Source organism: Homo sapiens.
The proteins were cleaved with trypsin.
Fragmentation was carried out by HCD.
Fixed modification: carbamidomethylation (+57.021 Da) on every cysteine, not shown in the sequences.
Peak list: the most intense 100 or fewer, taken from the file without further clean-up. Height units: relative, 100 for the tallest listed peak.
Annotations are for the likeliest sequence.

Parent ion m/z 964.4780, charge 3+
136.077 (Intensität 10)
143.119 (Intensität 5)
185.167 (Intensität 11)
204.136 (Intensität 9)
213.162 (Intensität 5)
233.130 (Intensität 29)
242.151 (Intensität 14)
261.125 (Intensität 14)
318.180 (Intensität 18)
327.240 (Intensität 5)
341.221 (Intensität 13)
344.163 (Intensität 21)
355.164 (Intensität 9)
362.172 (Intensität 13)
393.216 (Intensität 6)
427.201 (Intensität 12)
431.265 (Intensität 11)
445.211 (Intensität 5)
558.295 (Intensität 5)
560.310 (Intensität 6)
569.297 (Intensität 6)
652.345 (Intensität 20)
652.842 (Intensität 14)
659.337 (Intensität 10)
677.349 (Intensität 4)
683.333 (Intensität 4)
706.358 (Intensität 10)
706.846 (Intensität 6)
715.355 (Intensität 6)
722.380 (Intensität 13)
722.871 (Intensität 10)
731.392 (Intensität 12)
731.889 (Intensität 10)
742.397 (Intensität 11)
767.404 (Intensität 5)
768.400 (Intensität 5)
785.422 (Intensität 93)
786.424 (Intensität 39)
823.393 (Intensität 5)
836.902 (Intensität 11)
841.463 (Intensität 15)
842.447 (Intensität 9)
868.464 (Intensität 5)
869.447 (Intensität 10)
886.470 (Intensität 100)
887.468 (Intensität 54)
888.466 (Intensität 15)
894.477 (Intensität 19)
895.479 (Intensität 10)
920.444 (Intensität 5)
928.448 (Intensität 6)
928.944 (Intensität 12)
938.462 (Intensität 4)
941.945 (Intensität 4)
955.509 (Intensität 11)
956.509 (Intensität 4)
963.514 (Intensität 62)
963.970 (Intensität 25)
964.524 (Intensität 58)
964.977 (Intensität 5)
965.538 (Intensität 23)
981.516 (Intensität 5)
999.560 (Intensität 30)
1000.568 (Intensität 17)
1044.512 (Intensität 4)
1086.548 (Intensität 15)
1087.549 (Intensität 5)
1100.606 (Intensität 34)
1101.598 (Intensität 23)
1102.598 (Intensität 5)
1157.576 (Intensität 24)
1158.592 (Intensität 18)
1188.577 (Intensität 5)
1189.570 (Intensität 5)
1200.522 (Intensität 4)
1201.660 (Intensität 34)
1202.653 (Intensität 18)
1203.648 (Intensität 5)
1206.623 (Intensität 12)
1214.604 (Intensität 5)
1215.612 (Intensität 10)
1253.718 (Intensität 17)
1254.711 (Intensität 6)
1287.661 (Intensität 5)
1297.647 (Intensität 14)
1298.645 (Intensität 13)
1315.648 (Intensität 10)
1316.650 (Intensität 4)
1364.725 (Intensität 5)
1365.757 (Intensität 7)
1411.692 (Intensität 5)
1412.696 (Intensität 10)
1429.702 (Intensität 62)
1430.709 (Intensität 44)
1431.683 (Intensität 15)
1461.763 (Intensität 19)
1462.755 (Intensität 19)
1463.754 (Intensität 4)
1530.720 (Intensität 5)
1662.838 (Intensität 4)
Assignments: 136.077 is imm Y | 185.167 is a2 | 204.136 is y2 | 213.162 is b2 | 233.130 is internal PY-CO | 261.125 is internal PY | 318.180 is y3 | 341.221 is b3 | 344.163 is internal PYT-H2O | 355.164 is internal PQE | 362.172 is internal PYT | 393.216 is y7++ | 431.265 is y4 | 560.310 is y5 | 706.358 is b13-H2O++ | 706.846 is b13-NH3++ | 715.355 is b13++ | 722.380 is y13-H2O++ | 722.871 is y13-NH3++ | 731.392 is y13++ | 731.889 is y13++ isotope | 742.397 is b6 | 767.404 is y7-H2O | 768.400 is y7-NH3 | 785.422 is y7 | 786.424 is y7 isotope | 836.902 is b15-NH3++ | 841.463 is b7 | 868.464 is y8-H2O | 869.447 is y8-NH3 | 886.470 is y8 | 887.468 is y8 isotope | 888.466 is y8 2nd isotope | 955.509 is b8 | 956.509 is b8 isotope | 999.560 is y9 | 1000.568 is y9 isotope | 1044.512 is b19-H2O++ | 1086.548 is b9 | 1087.549 is b9 isotope | 1100.606 is y10 | 1157.576 is b10 | 1201.660 is y11 | 1202.653 is y11 isotope | 1203.648 is y11 2nd isotope | 1214.604 is b11 | 1215.612 is b11 isotope | 1287.661 is a12 | 1297.647 is b12-H2O | 1298.645 is b12-H2O isotope | 1315.648 is b12 | 1316.650 is b12 isotope | 1364.725 is y12 | 1411.692 is b13-H2O | 1412.696 is b13-H2O isotope | 1429.702 is b13 | 1430.709 is b13 isotope | 1461.763 is y13 | 1462.755 is y13 isotope | 1463.754 is y13 2nd isotope
Candidate peptides: {"IVQTYHVNMAGTNPYTTITPQEINGK with an M+1 precursor": "90%"}
Modified residues: none
Theoretical neutral mass: 2889.4331 Da
Bonds covered: 20 of 25
Organism: Homo sapiens
Measured neutral mass: 2890.412 Da (M+1 peak)